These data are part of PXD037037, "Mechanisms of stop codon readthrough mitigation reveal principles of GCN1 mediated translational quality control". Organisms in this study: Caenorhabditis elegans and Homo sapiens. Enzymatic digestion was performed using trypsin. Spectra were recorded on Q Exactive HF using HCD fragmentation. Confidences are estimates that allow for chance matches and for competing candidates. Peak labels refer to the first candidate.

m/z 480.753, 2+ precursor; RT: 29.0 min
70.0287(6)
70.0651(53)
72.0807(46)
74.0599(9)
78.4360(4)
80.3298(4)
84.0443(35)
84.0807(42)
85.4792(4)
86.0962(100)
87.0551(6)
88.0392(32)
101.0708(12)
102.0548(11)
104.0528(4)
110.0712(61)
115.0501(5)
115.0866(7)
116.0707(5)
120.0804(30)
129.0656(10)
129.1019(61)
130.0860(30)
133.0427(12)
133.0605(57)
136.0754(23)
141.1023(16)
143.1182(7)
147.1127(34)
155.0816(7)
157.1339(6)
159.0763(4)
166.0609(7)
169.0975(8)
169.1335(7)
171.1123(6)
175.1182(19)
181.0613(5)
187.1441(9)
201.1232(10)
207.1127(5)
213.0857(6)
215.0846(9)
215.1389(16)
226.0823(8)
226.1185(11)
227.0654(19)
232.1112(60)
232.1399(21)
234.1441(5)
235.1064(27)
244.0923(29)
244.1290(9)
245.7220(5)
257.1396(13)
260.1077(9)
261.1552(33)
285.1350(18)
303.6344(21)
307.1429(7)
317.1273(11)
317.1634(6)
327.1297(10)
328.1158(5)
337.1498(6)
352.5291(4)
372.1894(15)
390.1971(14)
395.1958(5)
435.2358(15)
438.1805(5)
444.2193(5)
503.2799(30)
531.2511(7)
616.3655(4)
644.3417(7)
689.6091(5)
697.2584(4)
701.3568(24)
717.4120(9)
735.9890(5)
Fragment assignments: 147.11 -> y1 | 261.16 -> y2 | 390.20 -> y3 | 503.28 -> y4 | 616.37 -> y5 | 717.41 -> y6 | 244.09 -> b2 | 129.10 -> y1-H2O | 130.09 -> y1-NH3 | 244.13 -> y2-NH3 | 372.19 -> y3-H2O | 226.08 -> b2-H2O | 227.07 -> b2-NH3 | 327.13 -> b3-H2O | 328.12 -> b3-NH3 | 88.04 -> a1 | 74.06 -> T immonium | 84.04 -> E-H2O immonium | 84.08 -> K-NH3 immonium | 86.10 -> L/I immonium | 87.06 -> N immonium | 101.07 -> Q immonium | 102.05 -> E immonium
Peptide: DQTILENK [0.99]
Mods: none; Calculated monoisotopic mass: 959.4924 Da; Backbone bonds with an ion: 6 of 7; From protein: Coiled-coil domain-containing protein 14 (CCDC14, Q49A88); Protein's organism: Homo sapiens; Neutral mass: 959.491 Da; Residues the ladder does not order: D1-Q2